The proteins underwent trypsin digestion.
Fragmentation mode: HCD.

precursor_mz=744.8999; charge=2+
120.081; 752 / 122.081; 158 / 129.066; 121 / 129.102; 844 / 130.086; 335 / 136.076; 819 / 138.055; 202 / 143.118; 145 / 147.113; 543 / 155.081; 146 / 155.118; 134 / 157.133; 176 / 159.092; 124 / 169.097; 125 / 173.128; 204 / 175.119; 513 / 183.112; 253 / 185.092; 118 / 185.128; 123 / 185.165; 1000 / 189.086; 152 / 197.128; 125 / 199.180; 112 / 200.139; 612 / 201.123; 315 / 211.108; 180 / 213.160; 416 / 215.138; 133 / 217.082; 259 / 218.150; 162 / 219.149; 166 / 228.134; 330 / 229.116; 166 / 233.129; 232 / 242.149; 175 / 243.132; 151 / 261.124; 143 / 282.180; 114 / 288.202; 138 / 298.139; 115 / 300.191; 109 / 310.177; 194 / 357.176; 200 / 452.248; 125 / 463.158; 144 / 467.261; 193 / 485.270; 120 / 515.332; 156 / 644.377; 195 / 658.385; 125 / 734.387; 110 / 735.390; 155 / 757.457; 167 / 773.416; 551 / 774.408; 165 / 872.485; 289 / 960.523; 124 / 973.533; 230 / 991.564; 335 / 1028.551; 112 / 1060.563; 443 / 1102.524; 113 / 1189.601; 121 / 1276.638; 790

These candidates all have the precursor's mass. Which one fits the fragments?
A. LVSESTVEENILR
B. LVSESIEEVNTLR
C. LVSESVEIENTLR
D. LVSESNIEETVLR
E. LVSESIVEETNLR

Answer: A
Ion types: b and y; matched: 12 for A, 8 for B, 8 for C, 9 for D and 8 for E.

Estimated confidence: confident, 99%
Matched peaks:
- y1, 175.119
- y2, 288.202
- y4, 515.332
- y5, 644.377
- y6, 773.416
- y7, 872.485
- y8, 973.533
- y9, 1060.563
- y10, 1189.601
- y11, 1276.638
- b2, 213.160
- b3, 300.191
- b3-18, 282.180
- a2, 185.165
- int ENI, 357.176